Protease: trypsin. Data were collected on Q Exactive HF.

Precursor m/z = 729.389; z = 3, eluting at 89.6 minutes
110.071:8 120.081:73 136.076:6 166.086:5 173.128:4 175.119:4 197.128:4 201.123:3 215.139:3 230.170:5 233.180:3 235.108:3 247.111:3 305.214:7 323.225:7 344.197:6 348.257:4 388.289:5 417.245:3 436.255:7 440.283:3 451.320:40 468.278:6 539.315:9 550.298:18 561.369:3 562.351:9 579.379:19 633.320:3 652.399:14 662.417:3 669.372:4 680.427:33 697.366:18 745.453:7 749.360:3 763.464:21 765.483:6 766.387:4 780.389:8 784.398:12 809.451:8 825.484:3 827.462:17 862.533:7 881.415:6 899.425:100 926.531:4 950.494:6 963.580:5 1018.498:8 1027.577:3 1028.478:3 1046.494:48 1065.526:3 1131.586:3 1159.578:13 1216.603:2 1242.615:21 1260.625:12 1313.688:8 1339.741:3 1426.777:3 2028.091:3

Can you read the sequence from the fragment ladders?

Converting the precursor at m/z 729.389 (3+) to neutral mass gives 2185.145 Da.

With water plus a proton (19.018) as the starting point, the y ladder from the C-terminus reads:
y1 451.320: +432.302 = K(+304.21)
y2 579.379: +128.059 = Q
y3 680.427: +101.048 = T
y4 827.462: +147.035 = M(+15.99)
y5 926.531: +99.069 = V
y6 1027.577: +101.046 = T
What remains between the final y ion and the whole peptide (MH+)? 1158.58 = a gap, not read here

Reading from the N-terminal end, the b series starts at a proton (1.007):
b1 436.255: +435.248 = M with the terminal +304.21
b2 550.298: +114.043 = N
b3 697.366: +147.068 = F
b4 784.398: +87.032 = S
b5 899.425: +115.027 = D
b6 1046.494: +147.069 = F
b7 1159.578: +113.084 = L/I
b8 1260.625: +101.047 = T

The peptide comes out as [TMTpro]-MNFSDFLTVM[Oxidation]TQK[TMTpro], calculated mass 2185.141 Da. The ladders do not distinguish L from I.

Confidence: 0.99
Peaks accounted for: 451.320 -> y1, 579.379 -> y2, 680.427 -> y3, 827.462 -> y4, 926.531 -> y5, 1027.577 -> y6, 436.255 -> b1, 550.298 -> b2, 697.366 -> b3, 784.398 -> b4, 899.425 -> b5, 1046.494 -> b6, 1159.578 -> b7, 1260.625 -> b8, 561.369 -> y2-H2O, 562.351 -> y2-NH3, 662.417 -> y3-H2O, 763.464 -> y4-CH4SO, 809.451 -> y4-H2O, 862.533 -> y5-CH4SO, 963.580 -> y6-CH4SO, 766.387 -> b4-H2O, 881.415 -> b5-H2O, 1028.478 -> b6-H2O, 1242.615 -> b8-H2O, 669.372 -> a3, 1018.498 -> a6, 1131.586 -> a7, 173.128 -> internal TV-CO, 197.128 -> internal LT-H2O, 201.123 -> internal TV, 215.139 -> internal LT, 235.108 -> internal FS, 247.111 -> internal VM[Oxidation], 120.081 -> immonium F, 305.214 -> whole tag